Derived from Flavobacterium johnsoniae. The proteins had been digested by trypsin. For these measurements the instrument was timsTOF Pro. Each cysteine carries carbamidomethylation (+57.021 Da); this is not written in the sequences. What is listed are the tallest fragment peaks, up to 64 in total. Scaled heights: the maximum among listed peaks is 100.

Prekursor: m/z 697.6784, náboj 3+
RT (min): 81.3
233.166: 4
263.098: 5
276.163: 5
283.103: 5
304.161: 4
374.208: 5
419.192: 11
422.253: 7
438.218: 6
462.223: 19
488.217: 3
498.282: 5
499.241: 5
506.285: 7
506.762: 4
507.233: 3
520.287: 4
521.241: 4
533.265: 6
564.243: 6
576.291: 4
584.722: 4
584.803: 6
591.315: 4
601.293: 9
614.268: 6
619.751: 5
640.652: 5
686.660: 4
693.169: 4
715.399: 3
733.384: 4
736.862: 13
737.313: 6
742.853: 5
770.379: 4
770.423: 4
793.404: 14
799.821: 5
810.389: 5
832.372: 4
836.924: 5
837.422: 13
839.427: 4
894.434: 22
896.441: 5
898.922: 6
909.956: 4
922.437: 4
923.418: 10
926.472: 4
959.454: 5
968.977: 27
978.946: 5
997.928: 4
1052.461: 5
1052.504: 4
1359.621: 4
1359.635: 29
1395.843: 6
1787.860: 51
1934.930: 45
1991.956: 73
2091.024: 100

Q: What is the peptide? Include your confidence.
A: VGFDSIIGHLEGGFEAWEK
Match probability: 0.99
Alternative assignments: none in contention

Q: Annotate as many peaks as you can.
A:
- b3, 304.161
- b4, 419.192
- y8(2+), 462.223
- b5-18, 488.217
- b10(2+), 520.287
- y4, 533.265
- b11(2+), 584.803
- b6-18, 601.293
- y13(2+), 736.862
- y14(2+), 793.404
- y15(2+), 836.924
- y16(2+), 894.434
- y8, 923.418
- b9, 926.472
- y17-17(2+), 959.454
- y9, 1052.461
- y12, 1359.635
- y16, 1787.860
- y17, 1934.930
- y18, 1991.956
- prec, 2091.024

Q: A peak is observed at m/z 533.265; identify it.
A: The signal at m/z 533.265 corresponds to y4, namely the last 4 residues (AWEK), charge 1+.

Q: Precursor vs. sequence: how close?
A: The m/z calculates to 697.6776, so the error is +1.2 ppm.

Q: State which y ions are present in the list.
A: y4, y8, y9, y12, y13, y14, y15, y16, y17 and y18.

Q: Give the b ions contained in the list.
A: b3, b4, b9, b10 and b11.